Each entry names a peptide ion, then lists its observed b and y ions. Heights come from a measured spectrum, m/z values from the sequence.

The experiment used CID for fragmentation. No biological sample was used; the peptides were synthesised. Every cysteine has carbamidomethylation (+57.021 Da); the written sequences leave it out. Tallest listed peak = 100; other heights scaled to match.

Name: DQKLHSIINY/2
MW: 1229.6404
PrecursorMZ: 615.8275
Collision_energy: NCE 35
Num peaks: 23
182.08 2 y1
244.09 14 b2
296.12 52 y2
355.19 1 b6²⁺
372.19 6 b3
409.21 27 y3
411.73 4 b7²⁺
430.24 1 y7²⁺
468.27 27 b8²⁺
485.27 24 b4
494.28 10 y8²⁺
522.29 6 y4
525.29 94 b9²⁺
558.31 75 y9²⁺
609.32 1 y5
622.33 17 b5
709.36 12 b6
746.38 28 y6
822.45 51 b7
859.47 15 y7
935.53 100 b8
987.56 17 y8
1049.57 4 b9

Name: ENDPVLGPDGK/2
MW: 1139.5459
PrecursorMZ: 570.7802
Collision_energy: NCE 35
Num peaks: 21
204.13 2 y2
237.12 1 y5²⁺
244.09 1 b2
319.16 1 y3
343.20 1 y7²⁺
359.12 3 b3
391.72 9 y8²⁺
416.21 9 y4
456.17 1 b4
473.24 100 y5
555.24 4 b5
586.32 41 y6
668.33 12 b6
685.39 2 y7
725.35 2 b7
782.44 19 y8
822.40 1 b8
897.47 6 y9
937.43 2 b9
994.45 1 b10
1011.51 1 y10

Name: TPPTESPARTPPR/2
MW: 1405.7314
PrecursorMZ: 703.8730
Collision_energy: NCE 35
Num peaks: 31
199.11 1 b2
272.17 2 y2
296.16 3 b3
349.21 1 y6²⁺
369.22 35 y3
397.21 2 b4
397.74 4 y7²⁺
441.25 73 y8²⁺
469.24 2 b9²⁺
470.27 23 y4
505.77 3 y9²⁺
519.76 2 b10²⁺
526.25 14 b5
556.30 4 y10²⁺
568.29 3 b11²⁺
604.82 100 y11²⁺
613.28 7 b6
616.82 5 b12²⁺
626.37 4 y5
653.35 39 y12²⁺
697.41 1 y6
781.37 2 b8
794.46 8 y7
881.50 30 y8
937.47 15 b9
1010.54 5 y9
1038.52 22 b10
1111.59 8 y10
1135.57 1 b11
1208.64 9 y11
1232.63 6 b12

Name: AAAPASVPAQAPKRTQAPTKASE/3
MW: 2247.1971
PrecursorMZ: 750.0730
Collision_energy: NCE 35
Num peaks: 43
214.12 1 b3
217.62 1 y4²⁺
235.09 1 y2
268.14 1 y5²⁺
306.13 1 y3
311.17 3 b4
382.21 4 b5
416.21 1 y8²⁺
434.22 1 y4
466.74 1 y9²⁺
469.24 2 b6
535.27 1 y5
568.31 7 b7
580.82 1 b13²⁺
632.33 4 y6
657.36 3 y12²⁺
658.88 2 b14²⁺
665.36 1 b8
692.88 8 y13²⁺
709.40 3 b15²⁺
773.43 2 b16²⁺
792.43 1 y15²⁺
808.95 3 b17²⁺
831.42 2 y8
840.96 95 y16²⁺
857.47 2 b18²⁺
864.46 1 b10
890.49 20 y17²⁺
908.00 2 b19²⁺
932.47 1 y9
934.01 32 y18²⁺
935.49 5 b11
969.52 16 y19²⁺
972.04 2 b20²⁺
1007.56 1 b21²⁺
1018.05 100 y20²⁺
1032.55 1 b12
1053.57 5 y21²⁺
1088.57 1 y10
1160.64 1 b13
1216.66 1 y11
1313.72 1 y12
1384.75 1 y13

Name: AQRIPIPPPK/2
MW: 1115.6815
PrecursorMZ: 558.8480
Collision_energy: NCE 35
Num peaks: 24
200.10 1 b2
244.17 7 y2
276.18 1 y5²⁺
283.67 1 b5²⁺
340.22 1 b6²⁺
341.22 20 y3
356.20 3 b3
381.25 2 y7²⁺
388.74 11 b7²⁺
437.27 15 b8²⁺
438.27 76 y4
459.30 2 y8²⁺
469.29 5 b4
485.80 5 b9²⁺
523.33 6 y9²⁺
551.36 3 y5
566.34 2 b5
648.41 4 y6
679.42 100 b6
761.49 2 y7
776.48 15 b7
873.53 2 b8
917.59 2 y8
970.58 3 b9

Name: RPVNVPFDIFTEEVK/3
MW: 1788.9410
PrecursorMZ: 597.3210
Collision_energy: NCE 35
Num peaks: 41
177.12 1 b3²⁺
234.14 1 b4²⁺
246.18 3 y2
252.64 1 y4²⁺
254.16 1 b2
283.67 4 b5²⁺
303.16 1 y5²⁺
332.20 10 b6²⁺
353.23 1 b3
375.22 5 y3
376.69 6 y6²⁺
405.73 5 b7²⁺
433.24 6 y7²⁺
463.25 41 b8²⁺
467.27 7 b4
490.75 5 y8²⁺
504.27 14 y4
519.79 100 b9²⁺
564.28 2 y9²⁺
566.34 38 b5
605.31 25 y5
612.81 25 y10²⁺
643.85 21 b11²⁺
662.35 3 y11²⁺
663.39 1 b6
708.37 4 b12²⁺
719.37 1 y12²⁺
752.38 70 y6
772.89 12 b13²⁺
810.46 7 b7
817.43 1 y14²⁺
822.43 36 b14²⁺
865.47 11 y7
925.49 23 b8
980.49 10 y8
1038.57 6 b9
1127.56 3 y9
1185.64 1 b10
1224.61 4 y10
1286.69 1 b11
1323.68 1 y11

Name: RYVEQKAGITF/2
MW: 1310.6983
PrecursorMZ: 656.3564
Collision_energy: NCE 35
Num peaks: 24
267.13 27 y2
320.17 7 b2
380.22 1 y3
402.72 7 b6²⁺
419.24 59 b3
437.24 3 y4
438.24 14 b7²⁺
447.24 1 y8²⁺
466.75 13 b8²⁺
508.28 18 y5
523.29 34 b9²⁺
548.28 87 b4
573.82 40 b10²⁺
636.37 9 y6
676.34 100 b5
764.43 16 y7
804.44 61 b6
875.47 39 b7
893.47 3 y8
932.49 15 b8
992.54 2 y9
1045.58 34 b9
1146.63 1 b10
1155.60 7 y10

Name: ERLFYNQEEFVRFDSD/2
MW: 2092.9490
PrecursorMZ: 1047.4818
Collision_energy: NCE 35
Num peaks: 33
336.10 1 y3
399.24 1 b3
483.17 1 y4
546.30 2 b4
572.25 1 y9²⁺
605.28 1 b9²⁺
636.28 1 y10²⁺
639.27 3 y5
709.37 1 b5
728.35 1 b11²⁺
738.34 1 y6
774.83 1 y12²⁺
806.40 7 b12²⁺
823.41 2 b6
848.37 1 y13²⁺
879.93 3 b13²⁺
885.41 10 y7
937.45 100 b14²⁺
951.47 3 b7
980.96 15 b15²⁺
982.96 30 y15²⁺
1014.45 10 y8
1080.51 7 b8
1143.50 2 y9
1209.55 9 b9
1271.55 2 y10
1356.62 2 b10
1385.60 4 y11
1455.69 3 b11
1548.66 3 y12
1695.73 3 y13
1758.86 1 b13
1808.81 3 y14

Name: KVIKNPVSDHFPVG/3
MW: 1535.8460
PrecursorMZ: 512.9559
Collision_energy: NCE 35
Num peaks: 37
171.13 1 b3²⁺
175.11 1 y2
228.17 1 b2
235.18 1 b4²⁺
272.16 18 y3
292.20 1 b5²⁺
336.16 1 y6²⁺
341.25 5 b3
390.26 9 b7²⁺
419.23 8 y4
429.21 1 y8²⁺
433.78 2 b8²⁺
469.35 5 b4
477.74 9 y9²⁺
491.29 6 b9²⁺
534.76 1 y10²⁺
556.29 2 y5
559.82 19 b10²⁺
583.39 2 b5
598.81 3 y11²⁺
633.35 100 b11²⁺
655.35 16 y12²⁺
671.31 2 y6
680.45 1 b6
681.88 11 b12²⁺
704.88 41 y13²⁺
731.41 9 b13²⁺
758.35 22 y7
779.51 1 b7
857.42 1 y8
866.55 1 b8
954.47 2 y9
981.57 1 b9
1068.51 1 y10
1118.63 1 b10
1196.61 1 y11
1265.70 1 b11

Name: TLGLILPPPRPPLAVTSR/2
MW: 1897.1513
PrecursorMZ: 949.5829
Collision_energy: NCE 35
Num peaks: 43
272.16 5 b3
363.20 3 y3
385.24 11 b4
462.27 3 y4
498.33 16 b5
533.30 4 y5
547.33 4 y10²⁺
578.37 2 b11²⁺
595.85 7 y11²⁺
611.41 5 b6
626.89 4 b12²⁺
644.38 100 y12²⁺
646.39 2 y6
683.43 1 b13²⁺
700.92 26 y13²⁺
708.47 1 b7
718.95 1 b14²⁺
743.44 3 y7
757.46 10 y14²⁺
768.49 1 b15²⁺
805.52 7 b8
814.01 14 y15²⁺
819.01 2 b16²⁺
840.49 72 y8
842.52 27 y16²⁺
862.53 2 b17²⁺
899.06 7 y17²⁺
902.57 2 b9
996.59 2 y9
1058.67 28 b10
1093.65 17 y10
1155.72 3 b11
1190.70 10 y11
1252.78 13 b12
1287.75 40 y12
1365.86 4 b13
1400.84 8 y13
1436.90 2 b14
1513.92 1 y14
1535.97 5 b15
1627.01 2 y15
1637.01 3 b16
1724.05 18 b17

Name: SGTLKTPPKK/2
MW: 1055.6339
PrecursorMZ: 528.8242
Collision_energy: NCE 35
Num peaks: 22
244.15 3 b5²⁺
246.11 27 b3
275.21 6 y2
343.20 9 b7²⁺
359.19 16 b4
372.26 14 y3
391.72 2 b8²⁺
406.27 15 y7²⁺
455.77 21 b9²⁺
456.80 27 y8²⁺
469.31 85 y4
485.31 13 y9²⁺
487.29 25 b5
570.36 74 y5
588.34 69 b6
685.39 17 b7
698.46 100 y6
782.44 11 b8
811.54 16 y7
910.54 80 b9
912.59 6 y8
969.61 1 y9